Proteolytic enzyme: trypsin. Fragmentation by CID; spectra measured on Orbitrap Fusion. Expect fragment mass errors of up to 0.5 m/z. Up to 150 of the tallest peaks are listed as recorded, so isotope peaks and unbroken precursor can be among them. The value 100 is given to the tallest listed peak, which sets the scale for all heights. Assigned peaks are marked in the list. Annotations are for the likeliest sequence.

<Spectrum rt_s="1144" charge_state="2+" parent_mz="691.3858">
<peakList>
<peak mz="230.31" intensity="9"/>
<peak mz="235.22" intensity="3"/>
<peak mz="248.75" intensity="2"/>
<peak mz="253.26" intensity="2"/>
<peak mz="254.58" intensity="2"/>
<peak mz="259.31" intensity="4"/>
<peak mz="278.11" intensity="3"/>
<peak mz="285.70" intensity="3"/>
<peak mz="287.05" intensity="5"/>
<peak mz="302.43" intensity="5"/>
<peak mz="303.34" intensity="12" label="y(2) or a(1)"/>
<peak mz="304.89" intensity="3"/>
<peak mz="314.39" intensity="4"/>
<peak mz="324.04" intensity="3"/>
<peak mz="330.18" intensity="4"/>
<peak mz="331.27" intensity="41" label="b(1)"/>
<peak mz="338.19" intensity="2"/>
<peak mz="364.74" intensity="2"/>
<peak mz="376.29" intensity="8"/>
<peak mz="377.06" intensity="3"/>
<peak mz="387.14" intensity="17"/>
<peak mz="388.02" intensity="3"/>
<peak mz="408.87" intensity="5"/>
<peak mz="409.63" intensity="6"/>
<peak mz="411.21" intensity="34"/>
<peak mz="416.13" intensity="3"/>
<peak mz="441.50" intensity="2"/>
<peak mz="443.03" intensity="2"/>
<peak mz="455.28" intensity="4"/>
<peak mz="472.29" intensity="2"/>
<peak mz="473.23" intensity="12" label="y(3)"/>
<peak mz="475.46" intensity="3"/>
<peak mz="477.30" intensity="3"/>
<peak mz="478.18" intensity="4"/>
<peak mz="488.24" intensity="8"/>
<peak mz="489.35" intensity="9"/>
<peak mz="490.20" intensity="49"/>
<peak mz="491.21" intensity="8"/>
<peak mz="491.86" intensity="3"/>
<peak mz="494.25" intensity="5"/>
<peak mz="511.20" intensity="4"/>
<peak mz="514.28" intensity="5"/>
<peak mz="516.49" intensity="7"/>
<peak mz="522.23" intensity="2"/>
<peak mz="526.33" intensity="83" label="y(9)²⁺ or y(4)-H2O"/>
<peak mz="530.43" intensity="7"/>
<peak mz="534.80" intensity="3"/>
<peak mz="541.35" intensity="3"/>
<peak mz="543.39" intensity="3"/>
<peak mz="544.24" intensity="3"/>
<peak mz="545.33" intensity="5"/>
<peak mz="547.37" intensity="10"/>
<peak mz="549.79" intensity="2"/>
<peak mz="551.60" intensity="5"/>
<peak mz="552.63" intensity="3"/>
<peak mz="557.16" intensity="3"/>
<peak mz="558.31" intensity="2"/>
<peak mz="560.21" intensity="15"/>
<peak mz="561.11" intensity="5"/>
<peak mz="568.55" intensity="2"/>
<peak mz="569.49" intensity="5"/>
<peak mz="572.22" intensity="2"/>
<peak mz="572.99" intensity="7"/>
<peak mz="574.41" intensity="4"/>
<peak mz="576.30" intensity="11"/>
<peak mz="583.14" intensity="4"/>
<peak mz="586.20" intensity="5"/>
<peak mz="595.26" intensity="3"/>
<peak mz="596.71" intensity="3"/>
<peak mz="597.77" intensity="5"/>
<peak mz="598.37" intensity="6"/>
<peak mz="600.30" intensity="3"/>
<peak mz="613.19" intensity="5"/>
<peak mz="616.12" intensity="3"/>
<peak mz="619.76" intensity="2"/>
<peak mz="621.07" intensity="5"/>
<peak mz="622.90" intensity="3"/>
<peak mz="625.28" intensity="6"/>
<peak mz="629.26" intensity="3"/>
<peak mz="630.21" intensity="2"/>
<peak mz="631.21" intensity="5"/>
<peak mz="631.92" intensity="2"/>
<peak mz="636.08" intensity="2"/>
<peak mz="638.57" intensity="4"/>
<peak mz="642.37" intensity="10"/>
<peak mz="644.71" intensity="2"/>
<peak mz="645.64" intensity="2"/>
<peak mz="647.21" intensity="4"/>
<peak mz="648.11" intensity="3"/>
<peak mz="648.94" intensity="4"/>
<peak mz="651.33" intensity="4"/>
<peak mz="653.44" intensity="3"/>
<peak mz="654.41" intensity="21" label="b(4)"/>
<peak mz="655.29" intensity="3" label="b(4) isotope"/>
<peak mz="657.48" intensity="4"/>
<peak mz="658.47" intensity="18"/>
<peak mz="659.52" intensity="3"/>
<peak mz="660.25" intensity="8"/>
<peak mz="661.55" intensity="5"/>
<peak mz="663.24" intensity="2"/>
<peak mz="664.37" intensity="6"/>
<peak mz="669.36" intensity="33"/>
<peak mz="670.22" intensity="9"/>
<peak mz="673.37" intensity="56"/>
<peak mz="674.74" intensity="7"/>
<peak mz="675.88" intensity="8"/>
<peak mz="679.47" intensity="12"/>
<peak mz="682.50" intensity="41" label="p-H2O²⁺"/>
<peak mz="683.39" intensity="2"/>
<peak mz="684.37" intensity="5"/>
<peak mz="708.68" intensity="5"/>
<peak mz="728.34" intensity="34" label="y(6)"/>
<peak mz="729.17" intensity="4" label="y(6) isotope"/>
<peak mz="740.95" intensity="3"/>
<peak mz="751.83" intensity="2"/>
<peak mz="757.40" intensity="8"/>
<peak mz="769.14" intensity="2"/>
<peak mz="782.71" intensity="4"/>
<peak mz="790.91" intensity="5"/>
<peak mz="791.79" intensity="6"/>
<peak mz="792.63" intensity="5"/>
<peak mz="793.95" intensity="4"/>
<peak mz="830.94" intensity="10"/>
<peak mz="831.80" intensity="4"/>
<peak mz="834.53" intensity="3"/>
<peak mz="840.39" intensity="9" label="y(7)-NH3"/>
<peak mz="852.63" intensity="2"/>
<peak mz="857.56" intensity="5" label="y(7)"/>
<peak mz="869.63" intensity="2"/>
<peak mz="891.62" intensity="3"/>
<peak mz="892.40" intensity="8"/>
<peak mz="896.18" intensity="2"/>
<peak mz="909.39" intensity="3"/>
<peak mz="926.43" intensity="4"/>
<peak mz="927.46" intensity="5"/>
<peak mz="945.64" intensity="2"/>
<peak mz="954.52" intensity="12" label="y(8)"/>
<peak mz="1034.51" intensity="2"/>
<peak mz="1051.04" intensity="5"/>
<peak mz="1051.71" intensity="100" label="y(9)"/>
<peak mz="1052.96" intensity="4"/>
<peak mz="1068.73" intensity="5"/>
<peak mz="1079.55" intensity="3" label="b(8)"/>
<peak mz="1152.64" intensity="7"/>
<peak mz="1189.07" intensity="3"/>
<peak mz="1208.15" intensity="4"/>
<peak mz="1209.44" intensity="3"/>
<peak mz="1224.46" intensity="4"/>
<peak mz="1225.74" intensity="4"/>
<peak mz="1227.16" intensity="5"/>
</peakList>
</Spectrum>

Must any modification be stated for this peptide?
Yes, the following: a TMT 6/10/11-plex tag on the N-terminus and acetylation on K8.

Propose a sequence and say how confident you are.
(+229.16)-TPPEPSAK(+42.01)QR (confidence 0.99)

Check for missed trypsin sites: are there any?
None.

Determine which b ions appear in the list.
b1, b4 and b8.